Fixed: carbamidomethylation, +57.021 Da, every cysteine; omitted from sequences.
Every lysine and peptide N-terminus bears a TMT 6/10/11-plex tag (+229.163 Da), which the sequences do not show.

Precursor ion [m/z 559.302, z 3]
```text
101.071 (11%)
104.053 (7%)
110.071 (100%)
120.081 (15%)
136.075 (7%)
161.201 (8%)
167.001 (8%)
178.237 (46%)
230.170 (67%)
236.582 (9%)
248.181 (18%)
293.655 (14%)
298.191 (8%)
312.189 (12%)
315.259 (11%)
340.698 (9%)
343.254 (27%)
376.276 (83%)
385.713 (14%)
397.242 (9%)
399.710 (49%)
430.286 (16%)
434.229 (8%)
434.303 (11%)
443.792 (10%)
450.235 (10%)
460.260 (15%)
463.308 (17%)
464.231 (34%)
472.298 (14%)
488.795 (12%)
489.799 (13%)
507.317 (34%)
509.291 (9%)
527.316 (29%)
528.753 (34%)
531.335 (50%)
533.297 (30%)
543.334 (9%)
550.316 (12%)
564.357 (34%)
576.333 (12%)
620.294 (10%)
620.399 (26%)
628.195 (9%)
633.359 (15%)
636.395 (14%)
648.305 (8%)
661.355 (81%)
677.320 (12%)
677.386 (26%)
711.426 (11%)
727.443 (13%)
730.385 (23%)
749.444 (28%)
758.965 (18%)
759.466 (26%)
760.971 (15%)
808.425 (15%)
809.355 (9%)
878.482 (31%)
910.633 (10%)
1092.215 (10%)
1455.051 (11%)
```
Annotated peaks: 101.071 imm Q, 104.053 imm M, 110.071 imm H, 230.170 intact tag, 376.276 y1, 399.710 b5(2+), 464.231 b6(2+), 507.317 y2, 528.753 b7(2+), 533.297 b3, 620.399 y3, 633.359 a4, 661.355 b4, 749.444 y4, 878.482 y5
Possible sequences: {"TMAQHEELMK": "very high"}
Modified residues: only the fixed ones; Chemical formula: C66[13C]8H124N16[15N]2O21S2; Calculated mass: 1674.8839 Da; Share of listed intensity explained: 46%; Bonds covered: 7 of 9; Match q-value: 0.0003; Protein's organism: Felis catus; Measured neutral mass: 1674.884 Da; Order taken from the database: T1-A3

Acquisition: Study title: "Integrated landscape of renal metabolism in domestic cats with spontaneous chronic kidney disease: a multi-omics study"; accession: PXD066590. The sample comes from Felis catus. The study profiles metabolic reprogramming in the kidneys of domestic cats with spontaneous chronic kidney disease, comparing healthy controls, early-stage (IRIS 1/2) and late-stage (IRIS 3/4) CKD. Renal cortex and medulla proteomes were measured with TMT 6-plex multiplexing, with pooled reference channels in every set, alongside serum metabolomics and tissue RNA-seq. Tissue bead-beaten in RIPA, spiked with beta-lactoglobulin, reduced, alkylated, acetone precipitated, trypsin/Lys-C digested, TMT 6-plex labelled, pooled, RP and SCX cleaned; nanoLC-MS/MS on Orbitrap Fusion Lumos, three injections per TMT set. Recorded for this sample: material: kidney medulla. Digestion protease: trypsin. The spectra were recorded on Orbitrap Fusion Lumos.